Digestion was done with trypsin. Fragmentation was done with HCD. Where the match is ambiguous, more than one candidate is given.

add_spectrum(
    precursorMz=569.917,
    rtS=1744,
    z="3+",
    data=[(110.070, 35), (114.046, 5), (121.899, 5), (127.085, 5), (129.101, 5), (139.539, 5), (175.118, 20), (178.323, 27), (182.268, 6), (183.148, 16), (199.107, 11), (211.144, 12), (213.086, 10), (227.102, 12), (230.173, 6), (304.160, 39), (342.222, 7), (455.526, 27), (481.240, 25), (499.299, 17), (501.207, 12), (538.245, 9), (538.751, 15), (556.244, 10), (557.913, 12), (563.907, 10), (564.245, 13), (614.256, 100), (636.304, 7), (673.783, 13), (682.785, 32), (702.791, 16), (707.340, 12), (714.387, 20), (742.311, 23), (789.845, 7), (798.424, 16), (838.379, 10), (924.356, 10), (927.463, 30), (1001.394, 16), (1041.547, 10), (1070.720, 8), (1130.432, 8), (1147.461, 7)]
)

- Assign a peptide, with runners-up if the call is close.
  (+42.01)-STLHPEMQGEHDER, very strong, 99%

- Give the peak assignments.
  614.26 -> y10++; 304.16 -> y2; 110.07 -> Imm-H; 682.79 -> y11++; 455.53 -> y11+++; 481.24 -> b4; 742.31 -> y6; 175.12 -> y1; 702.79 -> b12++; 1001.39 -> y8; 673.78 -> y11-H2O++; 564.25 -> parent-NH3+++; 501.21 -> y8++; 707.34 -> b6; 227.10 -> int. PE; 199.11 -> int. PE-CO; 838.38 -> b7; 556.24 -> y4; 563.91 -> parent-H2O+++; 213.09 -> b2-H2O; 538.25 -> y4-H2O; 1130.43 -> y9; 789.85 -> y13++